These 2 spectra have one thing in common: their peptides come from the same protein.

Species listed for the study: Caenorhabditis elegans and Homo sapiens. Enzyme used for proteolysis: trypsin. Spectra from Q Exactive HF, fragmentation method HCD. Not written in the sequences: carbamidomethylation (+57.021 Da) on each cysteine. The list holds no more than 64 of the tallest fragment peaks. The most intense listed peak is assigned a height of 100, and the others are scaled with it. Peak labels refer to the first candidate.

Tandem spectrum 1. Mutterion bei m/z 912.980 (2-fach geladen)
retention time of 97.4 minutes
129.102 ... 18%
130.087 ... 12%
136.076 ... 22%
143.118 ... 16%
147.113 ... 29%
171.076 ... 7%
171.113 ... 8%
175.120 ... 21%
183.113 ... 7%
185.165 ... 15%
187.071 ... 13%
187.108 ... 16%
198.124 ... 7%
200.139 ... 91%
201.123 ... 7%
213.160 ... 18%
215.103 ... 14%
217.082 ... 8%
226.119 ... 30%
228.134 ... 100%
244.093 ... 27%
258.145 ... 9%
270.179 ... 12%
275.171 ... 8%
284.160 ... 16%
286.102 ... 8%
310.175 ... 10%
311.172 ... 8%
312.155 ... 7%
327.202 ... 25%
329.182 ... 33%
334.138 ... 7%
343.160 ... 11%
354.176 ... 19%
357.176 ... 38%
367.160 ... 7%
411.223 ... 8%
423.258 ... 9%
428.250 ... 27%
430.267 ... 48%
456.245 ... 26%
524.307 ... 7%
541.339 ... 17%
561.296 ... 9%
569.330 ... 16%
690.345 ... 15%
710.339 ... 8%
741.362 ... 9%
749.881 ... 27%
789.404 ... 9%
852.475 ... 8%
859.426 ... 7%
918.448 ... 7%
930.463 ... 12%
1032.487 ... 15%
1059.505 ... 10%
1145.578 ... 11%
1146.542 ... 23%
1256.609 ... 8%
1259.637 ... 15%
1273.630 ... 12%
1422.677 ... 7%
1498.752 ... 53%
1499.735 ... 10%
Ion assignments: y1-H2O = 129.102; y1-NH3 = 130.087; y1 = 147.113; internal IV-CO = 185.165; internal PQ-CO = 198.124; a2 = 200.139; internal IV = 213.160; internal PQ = 226.119; b2 = 228.134; internal NE = 244.093; y2-NH3 = 258.145; y2 = 275.171; b3-NH3 = 310.175; b3 = 327.202; y3-NH3 = 329.182; internal NEV = 343.160; internal PQQ = 354.176; internal LNE = 357.176; internal LNEV = 456.245; y5 = 561.296; y6 = 690.345; y13-NH3++ = 741.362; y13++ = 749.881; y7 = 789.404; y8 = 918.448; y9 = 1032.487; y10 = 1145.578; y11-NH3 = 1256.609; y11 = 1273.630; y13 = 1498.752
Interpretation: NIVPQQLNEVENTAQK [near certain, 99%]

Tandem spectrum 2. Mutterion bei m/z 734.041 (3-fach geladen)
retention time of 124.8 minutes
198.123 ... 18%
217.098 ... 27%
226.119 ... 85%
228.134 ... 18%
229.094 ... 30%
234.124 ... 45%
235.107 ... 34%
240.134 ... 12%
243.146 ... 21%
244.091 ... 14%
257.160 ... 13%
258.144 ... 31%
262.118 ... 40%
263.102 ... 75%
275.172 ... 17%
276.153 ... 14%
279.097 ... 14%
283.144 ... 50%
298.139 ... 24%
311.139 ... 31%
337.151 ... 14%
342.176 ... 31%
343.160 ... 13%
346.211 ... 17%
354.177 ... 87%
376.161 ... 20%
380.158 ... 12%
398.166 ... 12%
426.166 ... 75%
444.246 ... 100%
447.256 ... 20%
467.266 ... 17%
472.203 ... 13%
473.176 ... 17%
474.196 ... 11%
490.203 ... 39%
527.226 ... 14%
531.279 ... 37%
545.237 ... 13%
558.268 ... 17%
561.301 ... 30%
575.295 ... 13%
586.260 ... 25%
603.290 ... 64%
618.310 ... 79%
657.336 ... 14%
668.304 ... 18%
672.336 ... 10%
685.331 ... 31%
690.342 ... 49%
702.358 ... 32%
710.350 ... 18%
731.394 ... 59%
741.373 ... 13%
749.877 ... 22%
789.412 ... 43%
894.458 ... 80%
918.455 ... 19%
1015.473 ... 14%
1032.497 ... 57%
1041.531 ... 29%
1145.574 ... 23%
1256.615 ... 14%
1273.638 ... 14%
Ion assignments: a2 = 234.124; y2-H2O = 257.160; y2-NH3 = 258.144; b2 = 262.118; y2 = 275.172; internal NNI = 342.176; internal NEV = 343.160; y3 = 346.211; internal PQQ = 354.177; b3 = 376.161; y4 = 447.256; internal NEVE = 472.203; b4-NH3 = 473.176; b4 = 490.203; y5 = 561.301; a5 = 575.295; b5-NH3 = 586.260; b5 = 603.290; y6-H2O = 672.336; b6-NH3 = 685.331; y6 = 690.342; b6 = 702.358; internal PQQLNE = 710.350; y13-NH3++ = 741.373; y13++ = 749.877; y7 = 789.412; y8 = 918.455; y9-NH3 = 1015.473; y9 = 1032.497; y10 = 1145.574; y11-NH3 = 1256.615; y11 = 1273.638
Interpretation: NFNNIVPQQLNEVENTAQK [near certain, 99%]

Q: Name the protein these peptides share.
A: Stress-induced protein 1 (sip-1, Q20363, Caenorhabditis elegans).

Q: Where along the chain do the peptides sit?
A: NFNNIVPQQLNEVENTAQK (34-52), NIVPQQLNEVENTAQK (37-52).

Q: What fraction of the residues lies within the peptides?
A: Out of 159 residues, 19; that is 12%.